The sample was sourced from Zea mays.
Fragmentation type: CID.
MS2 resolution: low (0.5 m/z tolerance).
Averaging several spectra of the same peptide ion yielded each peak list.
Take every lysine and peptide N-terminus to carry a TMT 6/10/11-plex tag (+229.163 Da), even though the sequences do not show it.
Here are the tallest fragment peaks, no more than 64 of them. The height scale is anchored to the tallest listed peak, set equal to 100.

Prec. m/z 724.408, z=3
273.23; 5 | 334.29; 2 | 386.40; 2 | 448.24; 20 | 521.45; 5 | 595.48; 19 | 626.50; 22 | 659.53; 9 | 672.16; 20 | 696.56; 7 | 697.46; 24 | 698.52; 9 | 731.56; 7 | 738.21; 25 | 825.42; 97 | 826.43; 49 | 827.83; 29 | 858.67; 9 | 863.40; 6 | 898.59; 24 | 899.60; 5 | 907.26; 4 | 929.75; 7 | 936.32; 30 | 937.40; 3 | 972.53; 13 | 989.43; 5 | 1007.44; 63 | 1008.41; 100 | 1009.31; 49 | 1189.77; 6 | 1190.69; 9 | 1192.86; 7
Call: AFFDDYKEAHLK - secure, 99%
Mods: only the fixed ones | Calculated monoisotopic mass: 2170.2031 Da | Explained intensity: 41% | Stretches of unproven order: Y6-E8, H10-L11
Ions assigned:
273.23,a1
448.24,b2
595.48,b3
626.50,y3
697.46,y4
698.52,y4 isotope
731.56,y8^2
738.21,b8^2
825.42,b5
898.59,b11^2
936.32,y11^2